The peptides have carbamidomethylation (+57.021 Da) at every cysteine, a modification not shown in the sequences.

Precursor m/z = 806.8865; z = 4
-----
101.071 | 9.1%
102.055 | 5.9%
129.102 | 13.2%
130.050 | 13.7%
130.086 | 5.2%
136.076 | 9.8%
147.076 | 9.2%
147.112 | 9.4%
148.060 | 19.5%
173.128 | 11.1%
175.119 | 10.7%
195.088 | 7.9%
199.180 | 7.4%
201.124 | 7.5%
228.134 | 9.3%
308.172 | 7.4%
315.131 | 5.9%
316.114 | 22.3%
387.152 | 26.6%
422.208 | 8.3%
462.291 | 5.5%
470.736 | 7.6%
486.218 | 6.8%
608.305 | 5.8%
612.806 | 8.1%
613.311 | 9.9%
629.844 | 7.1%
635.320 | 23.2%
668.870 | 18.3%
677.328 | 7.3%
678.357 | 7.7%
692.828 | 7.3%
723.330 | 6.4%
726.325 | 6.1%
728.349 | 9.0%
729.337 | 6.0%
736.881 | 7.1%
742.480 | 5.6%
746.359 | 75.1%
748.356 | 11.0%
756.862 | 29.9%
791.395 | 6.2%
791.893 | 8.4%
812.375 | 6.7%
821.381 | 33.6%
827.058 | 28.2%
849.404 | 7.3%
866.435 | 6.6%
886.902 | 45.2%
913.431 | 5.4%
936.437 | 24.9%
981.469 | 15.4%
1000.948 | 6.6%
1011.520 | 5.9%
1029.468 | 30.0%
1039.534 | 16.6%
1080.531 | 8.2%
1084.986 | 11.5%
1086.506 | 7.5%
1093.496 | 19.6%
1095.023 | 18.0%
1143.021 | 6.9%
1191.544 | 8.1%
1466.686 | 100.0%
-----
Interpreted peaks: 101.071 = Q immonium | 102.055 = E immonium | 136.076 = Y immonium | 175.119 = y1+ | 228.134 = int. VQ | 315.131 = int. QGE | 422.208 = b7++ | 470.736 = b8++ | 608.305 = int. PPVQGE | 612.806 = b11++ | 613.311 = b11++ isotope | 635.320 = y12++ | 677.328 = b12++ | 692.828 = y13++ | 728.349 = y14++ | 729.337 = y21+++ | 746.359 = b6+ | 748.356 = y15-NH3++ | 756.862 = y15++ | 812.375 = y16-H2O++ | 821.381 = y16++ | 827.058 = y24+++ | 886.902 = y17++ | 936.437 = y18++ | 1000.948 = y19++ | 1029.468 = y20++ | 1039.534 = b9+ | 1084.986 = y21-NH3++ | 1093.496 = y21++ | 1143.021 = y22++ | 1191.544 = y23++
Suggested sequence: RPQYSNPPVQGEVMEGADN[+0.9840]QGAGEQGRPVR
Estimated confidence: very low
Next best: RPQYSNPPVQGEVMEGADNQGAGEQ[+0.9840]GRPVR [very low]; RPQYSNPPVQGEVMEGADNQ[+0.9840]GAGEQGRPVR [very low]
Too few site-determining ions to place the modification firmly.
Species: Homo sapiens
Measured neutral mass: 3223.517 Da

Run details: The sample analysed here came from Homo sapiens. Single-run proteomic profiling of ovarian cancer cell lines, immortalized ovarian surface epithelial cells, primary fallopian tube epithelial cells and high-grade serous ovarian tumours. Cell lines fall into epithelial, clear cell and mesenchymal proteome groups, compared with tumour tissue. Recorded for this sample: material: cell line; strain: SKOV3IP1. Proteins were digested with trypsin. The peptide ions were fragmented by HCD.